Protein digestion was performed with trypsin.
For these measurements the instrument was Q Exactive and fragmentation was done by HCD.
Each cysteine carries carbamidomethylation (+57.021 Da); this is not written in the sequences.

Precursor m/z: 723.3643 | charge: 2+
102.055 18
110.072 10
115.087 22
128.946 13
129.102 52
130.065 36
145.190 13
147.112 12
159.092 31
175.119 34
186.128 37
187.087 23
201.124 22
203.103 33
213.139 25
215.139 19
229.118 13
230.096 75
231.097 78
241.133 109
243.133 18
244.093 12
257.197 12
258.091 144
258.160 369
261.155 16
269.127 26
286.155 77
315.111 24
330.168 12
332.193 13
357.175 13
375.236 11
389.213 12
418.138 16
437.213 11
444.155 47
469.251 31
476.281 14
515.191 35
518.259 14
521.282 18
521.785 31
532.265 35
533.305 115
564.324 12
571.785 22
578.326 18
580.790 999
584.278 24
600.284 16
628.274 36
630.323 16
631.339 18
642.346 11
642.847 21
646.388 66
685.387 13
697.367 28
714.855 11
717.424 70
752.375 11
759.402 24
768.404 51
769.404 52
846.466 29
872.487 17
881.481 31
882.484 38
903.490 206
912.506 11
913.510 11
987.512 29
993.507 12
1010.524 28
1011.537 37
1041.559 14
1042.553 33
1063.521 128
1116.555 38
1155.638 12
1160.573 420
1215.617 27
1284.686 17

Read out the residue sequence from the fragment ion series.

With m/z 723.3643 and charge 2+, the precursor has a neutral mass of 1444.714 Da.

y fragments, read from the C-terminus, starting with one water and one proton (19.018):
y1 175.119: +156.101 = R
y3 375.236: +200.117 = a gap (could be L/I + S, or T + V, in either order)
y4 476.281: +101.045 = T
y5 533.305: +57.024 = G
y6 646.388: +113.083 = L/I
y7 717.424: +71.036 = A
y8 846.466: +129.042 = E
y9 903.490: +57.024 = G
y10 1063.521: +160.031 = C(+57.02)
y11 1160.573: +97.052 = P
Gap between the last y ion and the whole peptide (MH+): 285.15 = a gap (could be E + R, or V + W, in either order)

Partial sequence: {285.15}PCGEALGT{200.117}R. L is written for L/I.

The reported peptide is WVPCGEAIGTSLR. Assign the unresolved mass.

- WV: calculated 285.148, observed 285.15
- SL: calculated 200.116, observed 200.117
Its calculated mass is 1444.713 Da, and the precursor gives 1444.714.

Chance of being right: 99%
Peak identities: 175.119 [y1+ +R] | 375.236 [y3+ +SL] | 476.281 [y4+ +T] | 533.305 [y5+ +G] | 646.388 [y6+ +I] | 717.424 [y7+ +A] | 846.466 [y8+ +E] | 903.490 [y9+ +G] | 1063.521 [y10+ +C] | 532.265 [y10++] | 1160.573 [y11+ +P] | 580.790 [y11++] | 630.323 [y12++ +V] | 286.155 [b2+ +WV] | 571.785 [y11-H2O++] | 258.160 [a2+] | 714.855 [precursor-NH3++] | 201.124 [int(SL)] | 230.096 [int(PC-CO)] | 258.091 [int(PC)] | 315.111 [int(PCG)] | 418.138 [int(CGEA)] | 444.155 [int(PCGE)] | 515.191 [int(PCGEA)] | 628.274 [int(PCGEAI)] | 102.055 [Imm-E] | 159.092 [Imm-W]
Further peaks fit a co-eluting peptide: KKLEADINELEIALDHANK/3 at m/z 722.06, with 147.112 [y1+] | 257.197 [b2+] | 261.155 [y2+] | 332.193 [y3+] | 469.251 [y4+] | 584.278 [y5+] | 685.387 [b6+] | 697.367 [y6+] | 768.404 [y7+] | 881.481 [y8+] | 1010.524 [y9+] | 1041.559 [b9+]